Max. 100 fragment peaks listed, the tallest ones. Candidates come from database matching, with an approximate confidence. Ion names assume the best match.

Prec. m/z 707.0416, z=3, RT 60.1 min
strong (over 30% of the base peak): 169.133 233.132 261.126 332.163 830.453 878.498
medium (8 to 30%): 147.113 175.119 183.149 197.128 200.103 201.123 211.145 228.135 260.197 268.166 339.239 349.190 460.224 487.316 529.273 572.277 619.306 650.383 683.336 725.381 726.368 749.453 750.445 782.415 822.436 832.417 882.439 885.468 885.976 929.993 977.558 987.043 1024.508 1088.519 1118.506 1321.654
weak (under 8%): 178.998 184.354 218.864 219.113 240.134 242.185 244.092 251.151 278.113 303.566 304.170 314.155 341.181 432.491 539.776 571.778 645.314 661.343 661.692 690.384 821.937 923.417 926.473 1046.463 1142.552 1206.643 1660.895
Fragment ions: 147.113 -> y1, 260.197 -> y2, 487.316 -> y4, 650.383 -> y5, 749.453 -> y6, 878.498 -> y7, 977.558 -> y8, 1206.643 -> y10, 1321.654 -> y11, 661.343 -> y11^2, 725.381 -> y12^2, 830.453 -> y14^2, 929.993 -> y16^2, 261.126 -> b2, 332.163 -> b3, 460.224 -> b4, 1142.552 -> b10, 571.778 -> b10^2, 242.185 -> y2-H2O, 821.937 -> y14-NH3^2, 885.468 -> y15-H2O^2, 885.976 -> y15-NH3^2, 197.128 -> b2-CH4SO, 268.166 -> b3-CH4SO, 314.155 -> b3-H2O, 726.368 -> b13-H2O^2, 233.132 -> a2, 304.170 -> a3, 183.149 -> int. PL-CO, 200.103 -> int. AQ, 211.145 -> int. PL, 228.135 -> int. NI, 278.113 -> int. YN, 339.239 -> int. PLK, 683.336 -> int. PLKDND, 822.436 -> y14-NH3^2 isotope
Call: M(ox)LAQPLKDNDVEVYNIIK
Est. probability: 99%
Chemical formula: C94H155N23O30S
Monoisotopic mass: 2118.1031 Da
Precursor error: -0.1 ppm
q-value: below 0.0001
Source protein: Serine hydroxymethyltransferase, cytosolic (SHMT1, Q5E9P9)
Measured neutral mass: 2118.103 Da
Residues the ladder does not order: M1-L2, P5-L6, N9-D10, N15-I16

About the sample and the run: Source species: Bos taurus. Sample details: strain: German Holstein; material: kidney cortex and medulla; medium: total mixed ration, 15% crude protein. For digestion, trypsin was used. What were the spectra measured on? Q Exactive HF.